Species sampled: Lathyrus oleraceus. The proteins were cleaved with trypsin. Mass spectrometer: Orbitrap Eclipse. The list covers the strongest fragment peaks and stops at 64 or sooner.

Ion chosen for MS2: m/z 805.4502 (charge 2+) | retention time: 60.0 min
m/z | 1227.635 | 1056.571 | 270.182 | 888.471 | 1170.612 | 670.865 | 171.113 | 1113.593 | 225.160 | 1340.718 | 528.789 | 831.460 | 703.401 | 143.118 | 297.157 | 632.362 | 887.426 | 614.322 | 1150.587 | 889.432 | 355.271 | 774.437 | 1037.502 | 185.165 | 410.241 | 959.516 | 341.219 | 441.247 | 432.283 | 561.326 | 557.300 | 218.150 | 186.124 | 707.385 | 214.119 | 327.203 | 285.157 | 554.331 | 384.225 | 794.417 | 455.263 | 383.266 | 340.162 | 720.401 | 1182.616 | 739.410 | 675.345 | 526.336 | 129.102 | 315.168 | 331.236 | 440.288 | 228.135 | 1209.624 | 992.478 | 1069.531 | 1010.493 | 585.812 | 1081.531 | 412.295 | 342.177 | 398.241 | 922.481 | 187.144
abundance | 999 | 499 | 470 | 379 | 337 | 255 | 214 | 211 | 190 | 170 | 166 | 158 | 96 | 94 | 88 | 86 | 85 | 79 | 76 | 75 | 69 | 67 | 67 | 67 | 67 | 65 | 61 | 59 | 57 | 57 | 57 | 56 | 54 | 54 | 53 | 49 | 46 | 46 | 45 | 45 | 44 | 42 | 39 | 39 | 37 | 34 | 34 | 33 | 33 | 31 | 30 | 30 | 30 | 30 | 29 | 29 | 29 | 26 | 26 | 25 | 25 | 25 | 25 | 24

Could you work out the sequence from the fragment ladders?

Charge 2+ and m/z 805.4502 put the neutral mass of the precursor at 1608.886 Da.

Beginning at water plus a proton (19.018), read the y ions from the C-terminus:
y2 218.150: +199.132 = a gap consistent with A + K
y3 331.236: +113.086 = L/I
y4 432.283: +101.047 = T
y5 561.326: +129.043 = E
y6 632.362: +71.036 = A
y7 703.401: +71.039 = A
y8 774.437: +71.036 = A
y9 831.460: +57.023 = G
y 959.516: +128.056 = a gap consistent with Q, or A + G
y 1056.571: +97.055 = P
y 1113.593: +57.022 = G
y 1170.612: +57.019 = G
y 1227.635: +57.023 = G
y 1340.718: +113.083 = L/I
What remains between the final y ion and the whole peptide (MH+)? 269.18 = a gap consistent with L/I + R

From a start of one proton (1.007), the b ions read from the N-terminal end:
b2 171.113: +170.106 = a gap consistent with A + V, or G + L/I
b3 270.182: +99.069 = V
b4 383.266: +113.084 = L/I
b5 440.288: +57.022 = G
b 554.331: +114.043 = perhaps N, or G + G

Sequence with mass gaps: [gap 170.106]VLGGGP[gap 128.056]GAAAETL[gap 199.132]. Mass does not tell L from I, so L stands for either.

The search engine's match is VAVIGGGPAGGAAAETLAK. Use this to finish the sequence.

170.106 = VA (calculated 170.106)
128.056 = AG (calculated 128.059)
199.132 = AK (calculated 199.132)
Its calculated mass is 1608.884 Da, and the precursor gives 1608.886.

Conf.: almost certain, 99%
Labelled peaks:
y15	1227.635
y12	1056.571
b3	270.182
y14	1170.612
y16^2	670.865
b2	171.113
y13	1113.593
y16	1340.718
y12^2	528.789
y9	831.460
y7	703.401
a2	143.118
y6	632.362
y15^2	614.322
a4	355.271
y8	774.437
y11	959.516
int(AVIG)	341.219
y4	432.283
y5	561.326
y13^2	557.300
y2	218.150
int(AAA)	214.119
int(VIGG)	327.203
int(IGGG)	285.157
b7	554.331
b4	383.266
y17^2	720.401
a7	526.336
y1-H2O	129.102
y3	331.236
b5	440.288
int(IGG)	228.135
y15-H2O	1209.624
y14^2	585.812
a5	412.295